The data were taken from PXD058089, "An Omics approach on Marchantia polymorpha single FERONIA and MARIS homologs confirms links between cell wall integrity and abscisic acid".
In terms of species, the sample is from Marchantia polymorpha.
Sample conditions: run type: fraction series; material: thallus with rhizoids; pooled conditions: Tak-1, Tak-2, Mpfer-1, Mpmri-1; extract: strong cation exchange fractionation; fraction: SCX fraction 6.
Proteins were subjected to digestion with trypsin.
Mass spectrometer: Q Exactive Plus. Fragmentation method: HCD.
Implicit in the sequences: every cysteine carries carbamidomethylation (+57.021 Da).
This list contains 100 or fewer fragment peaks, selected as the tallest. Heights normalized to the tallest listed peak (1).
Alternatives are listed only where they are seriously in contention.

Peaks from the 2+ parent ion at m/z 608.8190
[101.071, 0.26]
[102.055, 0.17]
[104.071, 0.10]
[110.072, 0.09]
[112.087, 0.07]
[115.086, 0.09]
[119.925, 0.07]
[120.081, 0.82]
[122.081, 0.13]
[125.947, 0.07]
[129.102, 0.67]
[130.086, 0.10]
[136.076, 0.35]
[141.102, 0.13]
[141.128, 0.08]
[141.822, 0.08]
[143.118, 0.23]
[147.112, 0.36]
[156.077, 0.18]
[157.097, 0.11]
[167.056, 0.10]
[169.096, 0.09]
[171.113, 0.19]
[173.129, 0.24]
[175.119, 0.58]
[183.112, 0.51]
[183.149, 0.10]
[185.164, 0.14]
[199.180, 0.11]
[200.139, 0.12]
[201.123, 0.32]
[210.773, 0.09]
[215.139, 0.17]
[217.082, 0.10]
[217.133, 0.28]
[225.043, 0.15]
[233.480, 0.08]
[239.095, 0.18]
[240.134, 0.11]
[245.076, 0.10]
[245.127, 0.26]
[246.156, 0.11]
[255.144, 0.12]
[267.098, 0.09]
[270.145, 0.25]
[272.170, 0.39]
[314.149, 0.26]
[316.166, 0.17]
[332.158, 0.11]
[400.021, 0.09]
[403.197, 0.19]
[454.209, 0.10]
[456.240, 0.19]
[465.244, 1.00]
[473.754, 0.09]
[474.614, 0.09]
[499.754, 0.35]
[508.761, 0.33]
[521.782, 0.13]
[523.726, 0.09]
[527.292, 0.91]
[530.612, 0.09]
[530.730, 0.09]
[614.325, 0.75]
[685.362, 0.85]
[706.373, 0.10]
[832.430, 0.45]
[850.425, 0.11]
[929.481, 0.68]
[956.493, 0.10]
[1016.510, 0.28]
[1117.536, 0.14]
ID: VTSPFASPSPAR
Match probability: 99%
PTMs: none; Chemical formula: C54H85N15O17; Monoisotopic mass: 1215.6248 Da; Error: -1.1 ppm; Bond coverage: 8 of 11; Observed mass: 1215.623 Da
Labelled peaks:
immonium R-NH3: 112.09
immonium F: 120.08
internal PA-CO: 141.10
internal PA: 169.10
a2: 173.13
y1: 175.12
b2-H2O: 183.11
b2: 201.12
internal PF-CO: 217.13
internal PF: 245.13
y2: 246.16
b3-H2O: 270.15
internal SPF-H2O: 314.15
internal PFA: 316.17
internal SPF: 332.16
internal SPFA: 403.20
y9-H2O++: 456.24
y9++: 465.24
y10-H2O++: 499.75
y10++: 508.76
y5: 527.29
y6: 614.33
y7: 685.36
y8: 832.43
y9: 929.48
y10: 1016.51